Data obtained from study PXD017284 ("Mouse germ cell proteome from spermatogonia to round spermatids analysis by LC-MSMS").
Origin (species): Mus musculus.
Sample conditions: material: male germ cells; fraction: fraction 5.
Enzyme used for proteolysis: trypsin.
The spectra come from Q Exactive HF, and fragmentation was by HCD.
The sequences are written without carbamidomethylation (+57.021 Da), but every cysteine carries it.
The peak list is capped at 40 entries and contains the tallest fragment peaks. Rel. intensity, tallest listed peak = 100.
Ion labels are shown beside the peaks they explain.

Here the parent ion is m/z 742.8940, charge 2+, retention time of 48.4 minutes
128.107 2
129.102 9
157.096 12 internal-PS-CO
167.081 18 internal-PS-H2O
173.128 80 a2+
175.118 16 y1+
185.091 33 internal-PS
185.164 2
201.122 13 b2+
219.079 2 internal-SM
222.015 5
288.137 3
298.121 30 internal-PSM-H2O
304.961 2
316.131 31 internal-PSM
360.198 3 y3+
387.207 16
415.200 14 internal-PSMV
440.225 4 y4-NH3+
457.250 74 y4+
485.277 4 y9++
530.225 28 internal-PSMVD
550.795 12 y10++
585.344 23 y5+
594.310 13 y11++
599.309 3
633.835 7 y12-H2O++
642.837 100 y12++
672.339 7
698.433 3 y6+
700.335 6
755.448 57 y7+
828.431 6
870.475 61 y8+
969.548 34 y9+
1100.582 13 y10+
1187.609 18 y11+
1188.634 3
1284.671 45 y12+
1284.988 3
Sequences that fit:
#1 SIPSMVDGLKPGQR [99%]
Modifications: none
Molecular formula: C63H109N19O20S
Monoisotopic mass: 1483.7817 Da
Matched intensity: 92%
Backbone bonds with an ion: 11 of 13
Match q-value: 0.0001
Protein: DNA topoisomerase 2-alpha (Top2a, Q01320)
Protein positions: 713-726
Species: Mus musculus
Residues the ladder does not order: S1-I2, G12-Q13